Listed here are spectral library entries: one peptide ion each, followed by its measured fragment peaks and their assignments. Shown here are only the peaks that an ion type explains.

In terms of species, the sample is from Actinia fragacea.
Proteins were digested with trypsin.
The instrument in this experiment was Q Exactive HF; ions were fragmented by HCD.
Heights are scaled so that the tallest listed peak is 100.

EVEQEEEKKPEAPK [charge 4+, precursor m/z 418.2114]
101.071 ... 8.8 "imm Q"
102.055 ... 67.8 "a1"
129.102 ... 100.0 "y1-H2O"
130.086 ... 14.3 "y1-NH3"
147.112 ... 27.1 "y1"
201.122 ... 30.2 "a2"
211.107 ... 26.9 "b2-H2O"
226.153 ... 15.2 "y2-H2O"
244.164 ... 49.1 "y2"
271.151 ... 33.0 "y5++"
298.138 ... 13.8 "int. PEA"
315.201 ... 25.7 "y3"
335.198 ... 8.4 "y6++"
399.246 ... 15.3 "y7++"
426.229 ... 6.8 "y4-H2O"
454.760 ... 16.0 "y8-H2O++"
463.767 ... 10.1 "y8++"
519.281 ... 18.1 "y9-H2O++"
528.284 ... 10.9 "y9++"
541.295 ... 73.3 "y5"
583.803 ... 18.9 "y10-H2O++"
592.807 ... 26.0 "y10++"
648.324 ... 17.8 "y11-NH3++"
669.387 ... 12.8 "y6"
Chance of being right: 99%

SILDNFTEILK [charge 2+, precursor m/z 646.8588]
102.055 ... 7.1 "imm E"
120.081 ... 22.5 "imm F"
129.102 ... 9.1 "y1-H2O"
130.086 ... 9.4 "y1-NH3"
147.112 ... 11.1 "y1"
173.128 ... 100.0 "a2"
183.112 ... 6.6 "b2-H2O"
201.123 ... 40.8 "b2"
215.138 ... 4.0 "int. EI-CO"
229.117 ... 9.9 "int. LD"
231.097 ... 3.3 "int. TE"
243.132 ... 4.3 "int. EI"
260.196 ... 6.2 "y2"
343.161 ... 4.4 "int. LDN"
373.280 ... 4.9 "y3"
502.322 ... 3.8 "y4"
603.367 ... 10.4 "y5"
750.434 ... 7.5 "y6"
864.476 ... 13.1 "y7"
979.505 ... 24.3 "y8"
1092.586 ... 33.3 "y9"
Chance of being right: 99%

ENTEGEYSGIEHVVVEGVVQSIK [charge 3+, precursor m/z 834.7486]
102.055 ... 19.9 "a1"
110.071 ... 10.9 "imm H"
129.102 ... 11.9 "y1-H2O"
136.075 ... 34.8 "imm Y"
147.112 ... 18.8 "y1"
203.101 ... 8.9 "int. TE-CO"
213.086 ... 15.2 "int. TE-H2O"
216.096 ... 10.4 "a2"
226.081 ... 41.5 "b2-H2O"
227.065 ... 10.5 "b2-NH3"
228.133 ... 12.1 "int. VQ"
231.096 ... 12.5 "int. TE"
244.092 ... 39.9 "b2"
327.129 ... 47.6 "b3-H2O"
345.138 ... 16.9 "b3"
347.228 ... 17.7 "y3"
456.170 ... 10.3 "b4-H2O"
475.285 ... 16.5 "y4"
647.378 ... 22.0 "y12++"
730.441 ... 32.8 "y7"
788.431 ... 69.4 "y15-NH3++"
796.946 ... 18.7 "y15++"
840.467 ... 37.3 "y16++"
859.482 ... 38.5 "y8"
921.996 ... 54.2 "y17++"
958.551 ... 55.4 "y9"
986.516 ... 26.0 "y18++"
1006.022 ... 12.8 "y19-H2O++"
1015.027 ... 100.0 "y19++"
1057.623 ... 60.0 "y10"
1071.039 ... 9.5 "y20-NH3++"
1079.556 ... 53.2 "y20++"
1130.070 ... 26.0 "y21++"
1156.682 ... 23.3 "y11"
1293.746 ... 29.4 "y12"
1422.775 ... 14.8 "y13"
Chance of being right: 99%

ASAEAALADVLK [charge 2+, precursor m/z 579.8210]
102.055 ... 31.8 "imm E"
129.102 ... 100.0 "y1-H2O"
130.086 ... 34.3 "y1-NH3"
131.081 ... 36.9 "a2"
147.112 ... 90.8 "y1"
159.076 ... 51.1 "b2"
212.102 ... 62.2 "b3-H2O"
230.113 ... 19.9 "b3"
260.196 ... 38.8 "y2"
272.123 ... 26.6 "int. AEA"
343.160 ... 19.6 "int. AEAA"
359.154 ... 23.2 "b4"
545.327 ... 41.2 "y5"
658.410 ... 46.4 "y6"
729.445 ... 80.9 "y7"
800.484 ... 87.6 "y8"
911.512 ... 20.6 "y9-H2O"
929.526 ... 45.6 "y9"
1000.558 ... 19.5 "y10"
Chance of being right: 99%

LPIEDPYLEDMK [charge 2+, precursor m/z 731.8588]
102.055 ... 22.8 "imm E"
129.102 ... 40.4 "y1-H2O"
130.086 ... 16.2 "y1-NH3"
136.075 ... 21.7 "imm Y"
147.112 ... 29.0 "y1"
183.148 ... 100.0 "a2"
211.143 ... 83.6 "b2"
278.152 ... 28.2 "y2"
340.185 ... 24.6 "int. PIE"
358.158 ... 13.7 "int. IED"
393.177 ... 11.7 "y3"
455.211 ... 35.1 "int. PIED"
522.220 ... 15.3 "y4"
568.294 ... 14.2 "b5"
618.273 ... 19.3 "y5-NH3"
635.302 ... 12.5 "y5"
675.312 ... 43.3 "y11++"
895.417 ... 91.9 "y7"
1010.443 ... 32.0 "y8"
1121.465 ... 11.0 "y9-H2O"
1139.485 ... 59.2 "y9"
1252.569 ... 36.4 "y10"
Chance of being right: 99%

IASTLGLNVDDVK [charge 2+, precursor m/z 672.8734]
129.103 ... 43.9 "y1-H2O"
130.087 ... 11.8 "y1-NH3"
147.113 ... 26.7 "y1"
157.134 ... 47.8 "a2"
171.077 ... 7.0 "int. ST-H2O"
171.113 ... 7.4 "int. LG"
185.129 ... 62.3 "b2"
187.144 ... 27.9 "int. TL-CO"
189.088 ... 8.0 "int. ST"
215.139 ... 35.9 "int. TL"
228.135 ... 18.1 "int. LN"
244.166 ... 6.3 "a3"
246.181 ... 18.8 "y2"
254.150 ... 9.4 "b3-H2O"
272.160 ... 14.7 "b3"
285.156 ... 7.7 "int. GLN"
327.203 ... 7.2 "int. LNV"
345.214 ... 6.8 "a4"
355.198 ... 29.3 "b4-H2O"
361.209 ... 9.6 "y3"
373.208 ... 8.7 "b4"
385.245 ... 6.2 "int. TLGL"
476.235 ... 15.7 "y4"
575.302 ... 7.5 "y5"
689.347 ... 25.7 "y6"
802.430 ... 15.9 "y7"
859.452 ... 100.0 "y8"
972.535 ... 32.8 "y9"
1073.586 ... 12.4 "y10"
1160.614 ... 35.1 "y11"
1231.651 ... 14.9 "y12"
Chance of being right: 99%